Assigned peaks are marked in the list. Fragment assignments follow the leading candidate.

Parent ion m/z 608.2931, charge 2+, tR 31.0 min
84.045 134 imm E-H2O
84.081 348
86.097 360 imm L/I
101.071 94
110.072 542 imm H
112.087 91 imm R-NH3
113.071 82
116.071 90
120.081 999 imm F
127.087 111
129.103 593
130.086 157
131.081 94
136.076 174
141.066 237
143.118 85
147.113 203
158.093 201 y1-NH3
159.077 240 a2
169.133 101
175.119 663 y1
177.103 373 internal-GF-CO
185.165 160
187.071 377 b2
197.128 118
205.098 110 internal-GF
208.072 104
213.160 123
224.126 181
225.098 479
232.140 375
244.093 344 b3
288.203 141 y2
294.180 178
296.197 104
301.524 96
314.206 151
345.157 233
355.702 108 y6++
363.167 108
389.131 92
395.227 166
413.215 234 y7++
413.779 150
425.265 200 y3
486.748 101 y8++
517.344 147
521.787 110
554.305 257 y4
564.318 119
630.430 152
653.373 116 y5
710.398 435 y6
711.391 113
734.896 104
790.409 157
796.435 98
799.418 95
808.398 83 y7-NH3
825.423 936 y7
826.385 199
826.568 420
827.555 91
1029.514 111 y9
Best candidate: ADGFDGVEHLR (prob. 99%)
Modifications: none
Monoisotopic mass: 1214.5680 Da
Mass error: +3.0 ppm
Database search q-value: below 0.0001
Precursor neutral mass: 1214.572 Da

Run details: Taxon: Streptomyces peucetius subsp. caesius. Protease: trypsin. For these measurements the instrument was Q Exactive HF and fragmentation was done by HCD.